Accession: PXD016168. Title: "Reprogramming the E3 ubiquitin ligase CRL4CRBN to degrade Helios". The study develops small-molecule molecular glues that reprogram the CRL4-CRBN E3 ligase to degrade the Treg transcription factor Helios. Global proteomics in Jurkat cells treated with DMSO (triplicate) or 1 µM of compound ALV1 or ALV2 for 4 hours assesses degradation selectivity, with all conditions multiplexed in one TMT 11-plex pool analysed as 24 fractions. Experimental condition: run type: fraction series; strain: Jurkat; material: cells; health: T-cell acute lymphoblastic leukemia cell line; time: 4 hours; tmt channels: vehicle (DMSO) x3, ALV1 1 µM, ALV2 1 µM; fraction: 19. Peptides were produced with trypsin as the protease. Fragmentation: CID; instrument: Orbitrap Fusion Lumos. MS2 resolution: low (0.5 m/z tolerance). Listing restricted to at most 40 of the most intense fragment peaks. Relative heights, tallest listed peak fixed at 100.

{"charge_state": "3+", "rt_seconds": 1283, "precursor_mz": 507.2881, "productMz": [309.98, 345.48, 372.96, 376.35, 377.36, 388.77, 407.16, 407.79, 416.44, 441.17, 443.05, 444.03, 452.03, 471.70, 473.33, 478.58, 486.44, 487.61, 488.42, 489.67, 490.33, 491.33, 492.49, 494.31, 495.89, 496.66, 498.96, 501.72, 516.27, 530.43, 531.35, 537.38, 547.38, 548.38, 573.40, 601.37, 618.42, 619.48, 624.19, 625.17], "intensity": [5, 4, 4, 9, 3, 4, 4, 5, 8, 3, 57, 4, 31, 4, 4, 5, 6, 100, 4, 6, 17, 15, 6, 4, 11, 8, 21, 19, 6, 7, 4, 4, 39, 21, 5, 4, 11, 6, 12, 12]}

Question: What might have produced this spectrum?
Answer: {"(tmt)-EVTNASAAGNK(tmt)": 0.99}

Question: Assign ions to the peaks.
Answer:
376.35,y(1) +K(tmt)
490.33,y(2) +N
547.38,y(3) +G
618.42,y(4) +A
416.44,b(6)^2
452.03,b(7)^2 +A
487.61,b(8)^2 +A
443.05,b(7)-H2O^2
501.72,p-H2O^3
619.48,y(4)+i

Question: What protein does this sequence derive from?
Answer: DNA polymerase delta subunit 3 (POLD3, Q15054), residues 217 to 227.

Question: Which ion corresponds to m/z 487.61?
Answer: What appears at m/z 487.61 is b(8)^2, namely the first 8 residues (EVTNASAA), charge 2+.

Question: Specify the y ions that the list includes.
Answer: y1, y2, y3 and y4.